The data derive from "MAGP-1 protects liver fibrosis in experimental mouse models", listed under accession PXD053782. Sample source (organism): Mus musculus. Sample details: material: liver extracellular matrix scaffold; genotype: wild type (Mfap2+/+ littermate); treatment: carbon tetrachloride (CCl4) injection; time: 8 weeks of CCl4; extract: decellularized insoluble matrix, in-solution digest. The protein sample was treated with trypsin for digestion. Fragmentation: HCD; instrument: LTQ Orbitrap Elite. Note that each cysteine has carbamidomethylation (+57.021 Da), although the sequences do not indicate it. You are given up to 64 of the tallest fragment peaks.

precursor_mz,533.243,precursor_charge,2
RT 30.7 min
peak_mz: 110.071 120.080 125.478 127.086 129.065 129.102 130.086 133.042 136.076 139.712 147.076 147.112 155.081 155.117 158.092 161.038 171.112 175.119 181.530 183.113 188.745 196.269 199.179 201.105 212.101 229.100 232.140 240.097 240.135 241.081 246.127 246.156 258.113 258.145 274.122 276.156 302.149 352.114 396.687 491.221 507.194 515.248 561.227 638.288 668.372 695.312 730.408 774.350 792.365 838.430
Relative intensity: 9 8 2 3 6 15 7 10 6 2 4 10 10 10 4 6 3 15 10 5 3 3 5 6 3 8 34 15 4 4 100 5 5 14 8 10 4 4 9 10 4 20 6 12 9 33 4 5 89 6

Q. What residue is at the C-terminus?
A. It is arginine (R).

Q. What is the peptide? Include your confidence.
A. CLPGFSGDGR - 99%

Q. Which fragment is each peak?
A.
| m/z | ion |
|---|---|
| 175.119 | y1 +R |
| 232.140 | y2 +G |
| 491.221 | y5 +SGD |
| 638.288 | y6 +F |
| 695.312 | y7 +G |
| 792.365 | y8 +P |
| 396.687 | y8++ |
| 274.122 | b2 +CL |
| 158.092 | y1-NH3 |
| 774.350 | y8-H2O |
| 133.042 | a1 |
| 246.127 | a2 |
| 127.086 | internal-PG-CO |
| 155.081 | internal-PG |
| 302.149 | internal-PGF |
| 561.227 | internal-PGFSGD |
| 120.080 | imm. F |

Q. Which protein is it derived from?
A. Nidogen-1 (Nid1, P10493), residues 787 to 796.

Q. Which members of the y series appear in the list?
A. y1, y2, y5, y6, y7 and y8.